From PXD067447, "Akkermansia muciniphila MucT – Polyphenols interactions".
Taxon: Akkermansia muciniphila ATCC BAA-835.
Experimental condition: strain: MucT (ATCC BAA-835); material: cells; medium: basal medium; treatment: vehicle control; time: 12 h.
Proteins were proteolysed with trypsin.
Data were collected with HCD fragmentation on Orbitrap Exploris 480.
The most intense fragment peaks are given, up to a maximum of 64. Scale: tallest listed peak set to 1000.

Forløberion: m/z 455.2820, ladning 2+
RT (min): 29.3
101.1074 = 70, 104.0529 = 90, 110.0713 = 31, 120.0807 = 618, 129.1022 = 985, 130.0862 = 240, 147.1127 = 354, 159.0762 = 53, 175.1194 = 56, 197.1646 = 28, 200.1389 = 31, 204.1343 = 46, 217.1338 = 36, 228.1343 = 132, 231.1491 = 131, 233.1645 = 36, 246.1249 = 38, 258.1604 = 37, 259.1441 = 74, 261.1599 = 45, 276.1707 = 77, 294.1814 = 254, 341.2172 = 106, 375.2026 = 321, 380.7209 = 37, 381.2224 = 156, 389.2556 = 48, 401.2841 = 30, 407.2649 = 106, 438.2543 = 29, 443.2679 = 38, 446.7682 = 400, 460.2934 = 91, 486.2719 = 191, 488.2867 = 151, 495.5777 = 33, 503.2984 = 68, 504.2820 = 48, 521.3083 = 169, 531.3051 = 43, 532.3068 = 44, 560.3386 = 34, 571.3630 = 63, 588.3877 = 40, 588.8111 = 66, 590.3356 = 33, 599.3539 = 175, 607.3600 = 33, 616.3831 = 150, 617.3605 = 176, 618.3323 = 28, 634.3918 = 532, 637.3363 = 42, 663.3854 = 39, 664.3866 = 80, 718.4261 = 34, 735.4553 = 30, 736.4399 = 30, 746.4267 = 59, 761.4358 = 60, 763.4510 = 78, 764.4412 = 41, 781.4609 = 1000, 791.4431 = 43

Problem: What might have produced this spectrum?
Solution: KFLNLFK - 0.99

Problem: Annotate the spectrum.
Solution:
y6	781.4609
y1-H2O	129.1022
immonium F	120.0807
y5	634.3918
precursor-NH3 2+	446.7682
y1	147.1127
FLN internal	375.2026
y2	294.1814
y1-NH3	130.0862
b4-NH3	486.2719
y5-NH3	617.3605
b5-NH3	599.3539
y4	521.3083
FLNL internal	488.2867
b5	616.3831
LN internal	228.1343
LNL internal	341.2172
y3	407.2649
b6	763.4510
b2	276.1707
b2-NH3	259.1441
a1	101.1074
b4	503.2984
b6-NH3	746.4267
b3	389.2556
y4-NH3	504.2820
y4 2+	261.1599
y6-NH3	764.4412
a5	588.3877
b2-H2O	258.1604
LN-CO internal	200.1389
a6	735.4553

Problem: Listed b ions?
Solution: b2, b3, b4, b5 and b6.

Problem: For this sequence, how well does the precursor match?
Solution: The error is +1.2 ppm relative to the theoretical m/z of 455.2815.

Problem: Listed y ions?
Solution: y1, y2, y3, y4, y5 and y6.

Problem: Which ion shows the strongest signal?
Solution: The peak at m/z 781.4609 belongs to y6, i.e. the last 6 residues (FLNLFK), charge 1+.